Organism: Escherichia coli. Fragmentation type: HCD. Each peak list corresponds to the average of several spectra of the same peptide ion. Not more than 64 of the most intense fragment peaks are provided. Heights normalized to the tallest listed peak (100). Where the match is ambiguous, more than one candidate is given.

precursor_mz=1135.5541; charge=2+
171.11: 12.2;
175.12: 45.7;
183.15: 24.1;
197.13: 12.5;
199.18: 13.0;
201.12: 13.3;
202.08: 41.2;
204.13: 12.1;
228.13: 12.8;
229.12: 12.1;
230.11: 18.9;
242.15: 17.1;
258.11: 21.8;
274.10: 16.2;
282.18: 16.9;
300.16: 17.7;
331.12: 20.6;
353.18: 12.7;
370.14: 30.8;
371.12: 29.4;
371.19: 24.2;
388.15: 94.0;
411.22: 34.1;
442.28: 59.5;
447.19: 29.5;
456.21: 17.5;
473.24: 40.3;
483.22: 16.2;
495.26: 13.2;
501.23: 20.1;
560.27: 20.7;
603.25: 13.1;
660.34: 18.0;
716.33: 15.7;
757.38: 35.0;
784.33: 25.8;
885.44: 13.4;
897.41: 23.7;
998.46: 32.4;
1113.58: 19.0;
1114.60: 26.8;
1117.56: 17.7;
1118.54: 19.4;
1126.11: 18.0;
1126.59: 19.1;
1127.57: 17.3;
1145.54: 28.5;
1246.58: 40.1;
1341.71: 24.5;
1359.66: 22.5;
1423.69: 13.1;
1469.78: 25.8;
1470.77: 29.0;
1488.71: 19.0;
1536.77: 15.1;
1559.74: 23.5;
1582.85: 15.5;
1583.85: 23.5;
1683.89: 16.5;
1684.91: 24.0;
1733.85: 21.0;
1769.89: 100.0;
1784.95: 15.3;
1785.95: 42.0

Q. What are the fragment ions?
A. {"int GI": 171.11, "b2": 202.08, "y2": 204.13, "int SEG": 274.10, "int PLA": 282.18, "int EGI": 300.16, "b3": 331.12, "b4-18": 370.14, "b4-17": 371.12, "b4": 388.15, "int PLAE": 411.22, "a5": 473.24, "b5-18": 483.22, "y4": 495.26, "b5": 501.23, "y6": 784.33, "y15(2+)": 885.44, "y7": 897.41, "y8": 998.46, "y9": 1145.54, "y10": 1246.58, "y11": 1359.66, "y12": 1488.71, "y13": 1559.74, "y15": 1769.89}

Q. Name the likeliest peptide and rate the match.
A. NSEGIPLAEITFTLC(cam)EYQGK
Confidence: 0.99

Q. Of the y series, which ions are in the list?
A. y2, y4, y6, y7, y8, y9, y10, y11, y12, y13 and y15.

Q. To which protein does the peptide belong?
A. Uncharacterized protein YbjX (ybjX, P75829), residues 174 to 193.

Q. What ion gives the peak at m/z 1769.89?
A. The peak at m/z 1769.89 is y15: the last 15 residues (PLAEITFTLCEYQGK), charge 1+.

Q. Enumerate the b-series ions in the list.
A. b2, b3, b4 and b5.